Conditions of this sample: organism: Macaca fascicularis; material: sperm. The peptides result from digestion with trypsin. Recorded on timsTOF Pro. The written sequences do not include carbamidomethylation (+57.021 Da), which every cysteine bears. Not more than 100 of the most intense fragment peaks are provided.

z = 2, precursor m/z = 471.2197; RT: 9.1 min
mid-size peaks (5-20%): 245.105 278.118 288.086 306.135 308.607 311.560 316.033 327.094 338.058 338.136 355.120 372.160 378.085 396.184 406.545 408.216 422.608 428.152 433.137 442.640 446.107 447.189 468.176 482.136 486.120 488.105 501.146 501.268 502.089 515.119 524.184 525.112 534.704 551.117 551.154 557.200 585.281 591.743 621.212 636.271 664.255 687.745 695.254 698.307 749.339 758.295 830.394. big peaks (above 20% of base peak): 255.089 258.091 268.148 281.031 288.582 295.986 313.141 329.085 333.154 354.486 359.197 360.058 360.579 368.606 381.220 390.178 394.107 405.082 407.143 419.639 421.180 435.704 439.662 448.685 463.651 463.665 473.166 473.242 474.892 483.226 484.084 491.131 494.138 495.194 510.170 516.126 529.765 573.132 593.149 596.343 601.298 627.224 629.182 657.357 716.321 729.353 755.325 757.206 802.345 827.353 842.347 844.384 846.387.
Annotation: 313.141 = a3, 359.197 = y3, 473.242 = y4, 601.298 = y5, 698.307 = y6-H2O, 716.321 = y6, 827.353 = y7-NH3, 844.384 = y7
Possible sequences:
- PQDQNPSR (good, 85%)
- something unlisted (speculative, 15%)
Formula: C37H60N14O15
Precursor neutral mass: 940.425 Da
Cleavage: one end was not made by the enzyme
Stretches of unproven order: P6-R8